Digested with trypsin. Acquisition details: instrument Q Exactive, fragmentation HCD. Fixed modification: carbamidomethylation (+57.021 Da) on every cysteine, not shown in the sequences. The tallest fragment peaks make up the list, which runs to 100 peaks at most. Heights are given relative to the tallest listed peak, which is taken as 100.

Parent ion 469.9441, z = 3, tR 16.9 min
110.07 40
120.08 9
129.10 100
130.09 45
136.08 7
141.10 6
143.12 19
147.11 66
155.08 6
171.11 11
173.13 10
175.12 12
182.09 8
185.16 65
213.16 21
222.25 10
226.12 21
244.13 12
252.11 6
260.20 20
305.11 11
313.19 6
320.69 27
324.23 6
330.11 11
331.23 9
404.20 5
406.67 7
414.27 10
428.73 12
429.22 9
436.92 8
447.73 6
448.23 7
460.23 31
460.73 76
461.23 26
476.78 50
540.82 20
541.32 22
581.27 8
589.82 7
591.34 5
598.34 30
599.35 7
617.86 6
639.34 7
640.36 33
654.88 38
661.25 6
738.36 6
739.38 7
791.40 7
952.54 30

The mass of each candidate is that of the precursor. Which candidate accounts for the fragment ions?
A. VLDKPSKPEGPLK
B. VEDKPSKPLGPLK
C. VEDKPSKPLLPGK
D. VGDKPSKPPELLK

Selected: A, VLDKPSKPEGPLK.

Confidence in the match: 0.99
Annotated peaks: 147.11 is y_1, 260.20 is y_2, 414.27 is y_4, 952.54 is y_9, 476.78 is y_9^2+, 540.82 is y_10^2+, 598.34 is y_11^2+, 654.88 is y_12^2+, 213.16 is b_2, 640.36 is b_6, 320.69 is b_6^2+, 129.10 is y_1-H2O, 130.09 is y_1-NH3, 589.82 is y_11-NH3^2+, 185.16 is a_2, 155.08 is int GP, 244.13 is int DK, 313.19 is int KPS